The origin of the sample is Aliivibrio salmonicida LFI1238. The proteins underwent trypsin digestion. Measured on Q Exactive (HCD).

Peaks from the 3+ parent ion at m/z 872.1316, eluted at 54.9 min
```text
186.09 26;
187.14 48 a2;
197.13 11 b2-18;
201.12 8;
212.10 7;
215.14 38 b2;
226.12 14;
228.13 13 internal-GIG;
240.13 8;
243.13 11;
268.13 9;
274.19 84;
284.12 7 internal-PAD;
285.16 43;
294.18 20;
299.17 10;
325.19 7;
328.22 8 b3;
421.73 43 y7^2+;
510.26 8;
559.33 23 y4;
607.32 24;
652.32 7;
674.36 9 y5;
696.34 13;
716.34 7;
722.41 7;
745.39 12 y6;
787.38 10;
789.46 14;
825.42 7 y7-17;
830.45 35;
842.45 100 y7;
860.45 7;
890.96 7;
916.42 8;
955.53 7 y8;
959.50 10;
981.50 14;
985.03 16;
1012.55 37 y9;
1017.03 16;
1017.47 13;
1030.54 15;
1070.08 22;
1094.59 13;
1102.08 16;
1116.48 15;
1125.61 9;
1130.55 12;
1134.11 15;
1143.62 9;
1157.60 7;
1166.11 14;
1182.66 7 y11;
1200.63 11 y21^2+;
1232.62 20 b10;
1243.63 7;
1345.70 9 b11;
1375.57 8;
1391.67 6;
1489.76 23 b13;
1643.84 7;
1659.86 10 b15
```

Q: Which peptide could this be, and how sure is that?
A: TIIDELRDFELSGIGLPADQQKR (confidence 0.99)

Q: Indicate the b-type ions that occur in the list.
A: b2, b3, b10, b11, b13 and b15.

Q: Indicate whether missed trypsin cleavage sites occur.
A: 2, C-terminal to R7 and K22.

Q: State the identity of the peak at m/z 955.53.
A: m/z 955.53 is labelled y8, which refers to the last 8 residues (LPADQQKR), charge 1+.